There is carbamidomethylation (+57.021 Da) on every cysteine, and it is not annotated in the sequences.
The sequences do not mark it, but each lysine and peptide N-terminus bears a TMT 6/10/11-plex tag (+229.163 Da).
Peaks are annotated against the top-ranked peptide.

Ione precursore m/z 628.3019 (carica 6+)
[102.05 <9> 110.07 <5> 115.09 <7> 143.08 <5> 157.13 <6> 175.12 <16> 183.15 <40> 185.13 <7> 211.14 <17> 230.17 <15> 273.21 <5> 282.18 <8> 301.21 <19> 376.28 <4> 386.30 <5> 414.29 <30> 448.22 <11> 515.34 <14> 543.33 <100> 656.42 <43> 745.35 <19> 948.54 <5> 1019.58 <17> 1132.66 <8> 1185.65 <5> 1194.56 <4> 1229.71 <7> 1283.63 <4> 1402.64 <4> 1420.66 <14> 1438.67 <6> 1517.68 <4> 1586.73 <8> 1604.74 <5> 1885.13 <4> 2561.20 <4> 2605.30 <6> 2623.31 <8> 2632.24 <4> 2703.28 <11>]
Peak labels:
102.05 → imm. E
110.07 → imm. H
115.09 → internal AA-CO
143.08 → internal AA
157.13 → internal LA-CO
175.12 → y1
183.15 → internal LP-CO
185.13 → internal LA
211.14 → internal LP
230.17 → whole tag
273.21 → a1
282.18 → internal PLA
301.21 → b1
386.30 → a2
414.29 → b2
448.22 → y4
515.34 → a3
543.33 → b3
656.42 → b4
745.35 → y7
1194.56 → y11-H3PO4
1420.66 → y13-H3PO4
1604.74 → y15-H3PO4
Top hit: ALELPLAAS(ph)SIPRPRT(ph)PSPESHRS(ph)PAEGSER
Certainty: outside chance
Competing matches: ALELPLAAS(ph)SIPRPRTPS(ph)PESHRS(ph)PAEGSER (outside chance); ALELPLAASSIPRPRT(ph)PS(ph)PESHRS(ph)PAEGSER (outside chance); ALELPLAAS(ph)SIPRPRT(ph)PS(ph)PESHRSPAEGSER (outside chance)
The peaks do not settle the modification site.
Measured neutral mass: 3763.768 Da

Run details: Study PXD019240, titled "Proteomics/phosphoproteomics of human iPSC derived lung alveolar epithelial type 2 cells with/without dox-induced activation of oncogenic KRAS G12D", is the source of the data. Source species: Homo sapiens. Conditions of this sample: strain: iPSC line with NKX2-1 GFP and SFTPC tdTomato reporters; material: iPSC-derived alveolar epithelial type 2 cells; genotype: doxycycline-inducible KRAS G12D in AAVS1; extract: phosphopeptide enrichment; tmt mix: doxycycline vs vehicle. Enzyme used for proteolysis: trypsin. Instrument: Q Exactive HF-X. Fragment peaks have been charge-reduced to 1+ wherever their charge could be determined.